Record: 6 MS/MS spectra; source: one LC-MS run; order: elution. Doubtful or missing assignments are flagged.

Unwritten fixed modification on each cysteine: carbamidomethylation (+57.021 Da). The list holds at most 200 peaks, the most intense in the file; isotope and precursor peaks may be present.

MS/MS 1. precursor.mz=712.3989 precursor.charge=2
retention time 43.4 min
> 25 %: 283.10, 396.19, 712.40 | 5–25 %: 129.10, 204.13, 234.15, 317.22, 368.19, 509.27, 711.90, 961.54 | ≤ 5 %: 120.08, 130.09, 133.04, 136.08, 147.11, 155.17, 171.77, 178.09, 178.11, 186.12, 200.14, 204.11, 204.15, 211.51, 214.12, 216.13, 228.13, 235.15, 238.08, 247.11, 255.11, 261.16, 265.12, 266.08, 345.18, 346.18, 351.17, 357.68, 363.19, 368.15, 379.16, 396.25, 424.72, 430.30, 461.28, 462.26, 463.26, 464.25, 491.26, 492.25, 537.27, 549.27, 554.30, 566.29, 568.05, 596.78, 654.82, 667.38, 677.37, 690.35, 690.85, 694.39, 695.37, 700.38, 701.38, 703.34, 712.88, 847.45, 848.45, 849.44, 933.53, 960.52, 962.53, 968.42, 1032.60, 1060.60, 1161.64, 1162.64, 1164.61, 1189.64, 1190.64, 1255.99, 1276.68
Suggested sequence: KEYNSLLIDISK at M+1
Estimated confidence: favoured
Lower-ranked matches: none close
Measured neutral mass: 1422.783 Da (M+1 peak)
Matched peaks:
mz,ion
712.40,prec++ iso1
368.19,b6++
129.10,y1-H2O+
711.90,prec++
961.54,b8+
234.15,y2+
147.11,y1+
848.45,b7+
1189.64,b10+
130.09,y1-NH3+
1190.64,b10+ iso1
462.26,y4+
849.44,b7+ iso1
136.08,imm Y
216.13,y2-H2O+
235.15,y2+ iso1
1276.68,b11+
424.72,b7++

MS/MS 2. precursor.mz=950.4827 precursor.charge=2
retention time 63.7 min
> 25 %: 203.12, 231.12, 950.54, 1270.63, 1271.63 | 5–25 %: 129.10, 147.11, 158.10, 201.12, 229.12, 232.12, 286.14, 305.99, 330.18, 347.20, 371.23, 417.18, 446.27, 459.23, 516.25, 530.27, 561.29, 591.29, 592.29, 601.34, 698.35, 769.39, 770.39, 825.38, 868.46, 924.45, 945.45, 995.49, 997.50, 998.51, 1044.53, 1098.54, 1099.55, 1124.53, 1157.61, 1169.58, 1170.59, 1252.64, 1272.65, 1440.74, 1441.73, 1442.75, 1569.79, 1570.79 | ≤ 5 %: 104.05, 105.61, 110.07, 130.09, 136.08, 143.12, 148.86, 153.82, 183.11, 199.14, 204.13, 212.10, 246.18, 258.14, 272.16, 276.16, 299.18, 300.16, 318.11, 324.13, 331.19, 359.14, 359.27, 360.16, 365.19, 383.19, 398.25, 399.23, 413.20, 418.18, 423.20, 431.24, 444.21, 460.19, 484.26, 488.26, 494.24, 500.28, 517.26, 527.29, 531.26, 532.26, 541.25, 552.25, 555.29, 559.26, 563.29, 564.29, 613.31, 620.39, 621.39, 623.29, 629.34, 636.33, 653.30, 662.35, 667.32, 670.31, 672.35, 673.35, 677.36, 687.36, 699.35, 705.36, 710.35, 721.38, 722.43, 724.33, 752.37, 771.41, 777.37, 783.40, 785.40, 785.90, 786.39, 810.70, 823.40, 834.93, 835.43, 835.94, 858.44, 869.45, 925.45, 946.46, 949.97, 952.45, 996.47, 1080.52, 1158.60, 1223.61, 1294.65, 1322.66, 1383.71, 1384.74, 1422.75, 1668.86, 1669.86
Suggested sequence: MVVEGITATEVAHDVAEK at M+1
Estimated confidence: secure
Lower-ranked matches: none close
Explained intensity: 57% | Source protein: Glycerol-3-phosphate dehydrogenase [NAD(P)+] (gpsA, Q182W5) | Measured neutral mass: 1898.951 Da (M+1 peak)
Matched peaks:
mz,ion
231.12,b2+
1270.63,y12+
203.12,a2+
1271.63,y12+ iso1
286.14,VEG internal
1098.54,y10+
1169.58,y11+
698.35,y6+
330.18,b3+
769.39,y7+
1440.74,y14+
1170.59,y11+ iso1
516.25,b5+
229.12,VE internal
997.50,y9+
868.46,y8+
347.20,y3+
147.11,y1+
129.10,y1-H2O+
1570.79,y15+ iso1
561.29,y5+
459.23,b4+
1569.79,y15+
446.27,y4+
770.39,y7+ iso1
201.12,VE-CO internal
601.34,a6+
232.12,b2+ iso1
1252.64,y12-H2O+
998.51,y9+ iso1
423.20,VAHD internal
869.45,y8+ iso1
130.09,y1-NH3+
835.43,y16++ iso1
258.14,y2-H2O+
699.35,y6+ iso1
276.16,y2+
399.23,VEGI internal
1422.75,y14-H2O+
272.16,GIT internal
834.93,y16++
517.26,b5+ iso1
104.05,imm M
204.13,a2+ iso1
110.07,imm H
785.90,y15++ iso1
1383.71,y13+
1669.86,y16+ iso1
783.40,b8-H2O+
785.40,y15++
324.13,AHD internal
300.16,EGI internal
1668.86,y16+
752.37,y7-NH3+
199.14,VV internal
1080.52,y10-H2O+
786.39,y15++ iso2
835.94,y16++ iso2
331.19,b3+ iso1
629.34,b6+

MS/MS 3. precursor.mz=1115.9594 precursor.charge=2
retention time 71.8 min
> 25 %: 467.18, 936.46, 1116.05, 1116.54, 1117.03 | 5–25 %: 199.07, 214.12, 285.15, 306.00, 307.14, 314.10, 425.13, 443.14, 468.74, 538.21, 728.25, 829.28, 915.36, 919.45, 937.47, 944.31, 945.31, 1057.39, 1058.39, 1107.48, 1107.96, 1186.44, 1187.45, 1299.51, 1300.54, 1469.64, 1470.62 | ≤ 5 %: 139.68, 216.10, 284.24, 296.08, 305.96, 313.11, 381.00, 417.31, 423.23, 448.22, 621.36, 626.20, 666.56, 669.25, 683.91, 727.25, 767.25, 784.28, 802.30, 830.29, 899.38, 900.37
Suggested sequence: QN[Deamidated]SESNTGLLEIDCMACCK
Estimated confidence: probable
Lower-ranked matches: none close
Explained intensity: 38% | Source protein: Spore coat protein (sipL, Q181G7) | Measured neutral mass: 2229.904 Da
Matched peaks:
mz,ion
467.18,y3+
944.31,y7+
1186.44,y9+
538.21,y4+
829.28,y6+
1299.51,y10+
307.14,y2+
945.31,y7+ iso1
1057.39,y8+
1187.45,y9+ iso1
443.14,b4-NH3+
314.10,b3-NH3+
1058.39,y8+ iso1
1469.64,y12+
915.36,b9-NH3+
669.25,y5+
830.29,y6+ iso1
313.11,b3-H2O+
216.10,a2+

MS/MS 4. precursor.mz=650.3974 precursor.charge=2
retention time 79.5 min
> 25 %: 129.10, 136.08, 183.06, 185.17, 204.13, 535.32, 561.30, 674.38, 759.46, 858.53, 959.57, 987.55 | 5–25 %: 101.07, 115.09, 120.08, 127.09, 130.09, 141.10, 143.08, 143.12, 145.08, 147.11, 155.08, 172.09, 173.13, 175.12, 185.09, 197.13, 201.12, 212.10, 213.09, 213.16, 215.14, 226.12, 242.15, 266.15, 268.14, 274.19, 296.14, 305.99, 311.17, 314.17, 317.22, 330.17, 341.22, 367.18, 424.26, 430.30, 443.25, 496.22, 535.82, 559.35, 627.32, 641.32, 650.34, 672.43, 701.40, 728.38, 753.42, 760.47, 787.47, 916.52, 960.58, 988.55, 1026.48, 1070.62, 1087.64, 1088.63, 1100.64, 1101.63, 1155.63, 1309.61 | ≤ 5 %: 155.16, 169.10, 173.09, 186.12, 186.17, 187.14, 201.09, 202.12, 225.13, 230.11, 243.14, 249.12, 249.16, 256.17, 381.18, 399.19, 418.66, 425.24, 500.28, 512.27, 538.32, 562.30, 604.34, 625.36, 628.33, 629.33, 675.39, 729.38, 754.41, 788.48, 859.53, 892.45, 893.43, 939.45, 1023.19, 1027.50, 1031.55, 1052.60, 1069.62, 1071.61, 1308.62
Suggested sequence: VIQTVSLELLGK
Estimated confidence: secure
Lower-ranked matches: none close
Explained intensity: 45% | Source protein: Electron transfer flavoprotein subunit alpha (etfA3, Q18AQ5) | Measured neutral mass: 1298.780 Da | Peptide ends: one end was not made by the enzyme
Matched peaks:
mz,ion
185.17,a2+
759.46,y7+
129.10,y1-H2O+
204.13,y2+
959.57,y9+
535.32,y10-H2O++
858.53,y8+
213.16,b2+
101.07,imm Q
317.22,y3+
1087.64,y10+
760.47,y7+ iso1
1070.62,y10-NH3+
960.58,y9+ iso1
430.30,y4+
559.35,y5+
443.25,SLEL internal
330.17,SLE internal
130.09,y1-NH3+
147.11,y1+
341.22,b3+
424.26,b4-H2O+
672.43,y6+
535.82,y10-H2O++ iso1
1071.61,y10-NH3+ iso1
186.17,a2+ iso1
186.12,y2-H2O+
1069.62,y10-H2O+
425.24,b4-NH3+
859.53,y8+ iso1

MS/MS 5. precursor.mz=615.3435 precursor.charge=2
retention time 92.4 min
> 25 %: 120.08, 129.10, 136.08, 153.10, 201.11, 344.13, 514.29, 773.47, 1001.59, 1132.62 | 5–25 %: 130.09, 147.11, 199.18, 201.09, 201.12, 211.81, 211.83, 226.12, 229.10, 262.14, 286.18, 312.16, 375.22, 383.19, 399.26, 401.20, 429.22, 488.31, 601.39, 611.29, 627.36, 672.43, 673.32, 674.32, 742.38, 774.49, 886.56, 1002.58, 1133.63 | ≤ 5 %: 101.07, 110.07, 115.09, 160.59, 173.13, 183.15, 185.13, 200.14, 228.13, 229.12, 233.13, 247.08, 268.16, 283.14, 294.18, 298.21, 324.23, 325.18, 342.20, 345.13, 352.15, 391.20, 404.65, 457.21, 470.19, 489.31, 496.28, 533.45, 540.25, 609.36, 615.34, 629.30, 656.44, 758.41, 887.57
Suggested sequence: PMDLTALLLDK
Estimated confidence: secure
Lower-ranked matches: none close
Explained intensity: 57% | Source protein: phosphoribosylaminoimidazolesuccinocarboxamide synthase (CD630_04890, Q188T0) | Measured neutral mass: 1228.672 Da | Peptide ends: one end was not made by the enzyme
Matched peaks:
mz,ion
201.11,a2+
344.13,b3+
1001.59,y9+
129.10,y1-H2O+
773.47,y7+
1132.62,y10+
375.22,y3+
262.14,y2+
229.10,b2+
147.11,y1+
488.31,y4+
886.56,y8+
672.43,y6+
401.20,DLTA internal
1133.63,y10+ iso1
601.39,y5+
130.09,y1-NH3+
399.26,LTAL internal
429.22,a4+
611.29,b6-H2O+
286.18,LTA internal
742.38,b7+
185.13,AL internal
629.30,b6+
298.21,ALL internal
268.16,LTA-H2O internal
247.08,MD internal
457.21,b4+
342.20,LLD internal
489.31,y4+ iso1
345.13,b3+ iso1
540.25,b5-H2O+
615.34,prec++

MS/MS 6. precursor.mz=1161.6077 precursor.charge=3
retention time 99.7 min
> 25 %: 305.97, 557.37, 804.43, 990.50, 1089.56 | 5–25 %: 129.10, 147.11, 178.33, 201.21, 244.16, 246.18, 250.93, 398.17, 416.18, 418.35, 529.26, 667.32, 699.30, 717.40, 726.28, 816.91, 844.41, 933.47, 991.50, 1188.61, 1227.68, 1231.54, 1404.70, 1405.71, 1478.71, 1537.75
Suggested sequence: ETNAIVTVEEHSIIGGLGSAVSEVVGESCPTIVK at M+1
Estimated confidence: probable
Lower-ranked matches: none close
Explained intensity: 66% | Source protein: Transketolase, pyridine binding subunit (tkt2, Q180V8) | Measured neutral mass: 3481.801 Da (M+1 peak)
Matched peaks:
mz,ion
990.50,y9+
1089.56,y10+
804.43,y7+
557.37,y5+
933.47,y8+
1405.71,b13-H2O+
991.50,y9+ iso1
416.18,b4+
1404.70,y13+
816.91,b16-H2O++
398.17,b4-H2O+
147.11,y1+
717.40,y6+
529.26,b5+
246.18,y2+
129.10,y1-H2O+

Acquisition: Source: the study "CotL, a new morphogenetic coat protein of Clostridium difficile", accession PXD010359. Species of origin: Clostridioides difficile 630. Spore protein pellets in 8 M urea/100 mM NH4HCO3, sonicated, reduced (TCEP), alkylated (iodoacetamide), digested with Lys-C then trypsin, C18 desalted; nLC-1000 coupled to Q Exactive HF, DDA. Sample details: strain: 630; material: spores; extract: total spore proteins, urea 8 M. Enzymatic digestion was performed using trypsin. Spectra were recorded on Q Exactive HF using HCD fragmentation.